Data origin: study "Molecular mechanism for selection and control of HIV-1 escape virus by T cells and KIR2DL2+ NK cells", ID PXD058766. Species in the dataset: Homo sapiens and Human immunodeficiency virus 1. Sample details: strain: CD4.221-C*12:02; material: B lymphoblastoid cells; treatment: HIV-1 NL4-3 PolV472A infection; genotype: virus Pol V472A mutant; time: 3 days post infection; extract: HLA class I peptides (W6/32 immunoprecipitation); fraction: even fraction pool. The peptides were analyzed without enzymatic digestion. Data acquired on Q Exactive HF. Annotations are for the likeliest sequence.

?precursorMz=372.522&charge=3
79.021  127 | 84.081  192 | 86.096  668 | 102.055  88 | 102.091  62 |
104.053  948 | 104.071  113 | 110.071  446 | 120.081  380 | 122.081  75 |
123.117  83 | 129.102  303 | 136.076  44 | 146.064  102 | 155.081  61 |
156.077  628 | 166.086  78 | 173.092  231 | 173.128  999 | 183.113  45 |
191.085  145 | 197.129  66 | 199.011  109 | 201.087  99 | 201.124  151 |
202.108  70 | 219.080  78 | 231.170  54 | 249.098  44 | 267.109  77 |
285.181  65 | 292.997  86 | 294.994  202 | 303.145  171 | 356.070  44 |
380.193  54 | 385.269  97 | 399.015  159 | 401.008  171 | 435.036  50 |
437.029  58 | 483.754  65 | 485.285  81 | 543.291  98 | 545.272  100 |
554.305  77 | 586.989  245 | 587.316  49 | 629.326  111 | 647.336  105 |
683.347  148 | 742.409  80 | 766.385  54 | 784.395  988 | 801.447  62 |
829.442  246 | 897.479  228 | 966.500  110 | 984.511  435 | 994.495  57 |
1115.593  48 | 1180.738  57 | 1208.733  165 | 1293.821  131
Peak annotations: y1 +H = 156.077, y4 +RLE = 554.305, y5 +E = 683.347, y6 +T = 784.395, y7 +I = 897.479, y8 +S = 984.511, b2 +MS = 219.080, y2-H2O = 267.109, y3-H2O = 380.193, y6-H2O = 766.385, y8-H2O = 966.500, y8-H2O 2+ = 483.754, a2 = 191.085, int. SI-CO = 173.128, int. SI-H2O = 183.113, int. SI = 201.124, imm(L/I) = 86.096, imm(E) = 102.055, imm(M) = 104.053, imm(H) = 110.071
Shortlist:
1) MSITERLEH (99%)
Modified residues: none | Molecular formula: C46H78N14O16S | Monoisotopic mass: 1114.5441 Da | Bonds covered: 6 of 8 | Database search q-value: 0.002 | Protein match: Lipopolysaccharide-responsive and beige-like anchor protein (LRBA, P50851) | Observed mass: 1114.544 Da | Order taken from the database: R6-E8